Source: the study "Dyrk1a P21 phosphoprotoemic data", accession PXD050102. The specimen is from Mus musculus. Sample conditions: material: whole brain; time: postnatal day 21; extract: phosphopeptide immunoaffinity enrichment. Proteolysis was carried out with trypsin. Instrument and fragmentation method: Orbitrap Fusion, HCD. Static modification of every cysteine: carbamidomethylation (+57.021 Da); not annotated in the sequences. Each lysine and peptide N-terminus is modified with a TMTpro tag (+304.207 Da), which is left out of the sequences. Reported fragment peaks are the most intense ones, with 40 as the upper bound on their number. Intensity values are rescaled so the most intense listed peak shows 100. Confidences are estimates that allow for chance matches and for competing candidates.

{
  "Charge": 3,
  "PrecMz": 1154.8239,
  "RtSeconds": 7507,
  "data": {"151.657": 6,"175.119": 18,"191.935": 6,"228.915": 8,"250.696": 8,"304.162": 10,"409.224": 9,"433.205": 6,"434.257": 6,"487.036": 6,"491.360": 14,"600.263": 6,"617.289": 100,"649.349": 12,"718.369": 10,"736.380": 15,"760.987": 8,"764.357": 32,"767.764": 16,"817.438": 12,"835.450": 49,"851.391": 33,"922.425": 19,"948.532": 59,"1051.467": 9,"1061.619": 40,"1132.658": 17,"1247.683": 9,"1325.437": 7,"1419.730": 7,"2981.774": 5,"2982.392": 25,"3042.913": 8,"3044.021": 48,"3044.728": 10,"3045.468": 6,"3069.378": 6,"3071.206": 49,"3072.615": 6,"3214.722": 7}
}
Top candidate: ESQSVLIADGDGS[Phospho]EVS[Phospho]DEEEASFPSEER
Posterior probability: 0.99
Mods: phosphorylation on S13 and phosphorylation on S16
Monoisotopic mass: 3461.4245 Da
Observed mass: 3461.450 Da
Residues the ladder does not order: S2-Q3, G10-D11, G12-E19, P24-S25
Peak labels: 175.119 = y1, 304.162 = y2, 433.205 = y3, 617.289 = y5, 764.357 = y6, 851.391 = y7, 922.425 = y8, 1051.467 = y9, 434.257 = b1, 649.349 = b3, 736.380 = b4, 835.450 = b5, 948.532 = b6, 1061.619 = b7, 1132.658 = b8, 1247.683 = b9, 1419.730 = b11, 600.263 = y5-NH3, 718.369 = b4-H2O, 817.438 = b5-H2O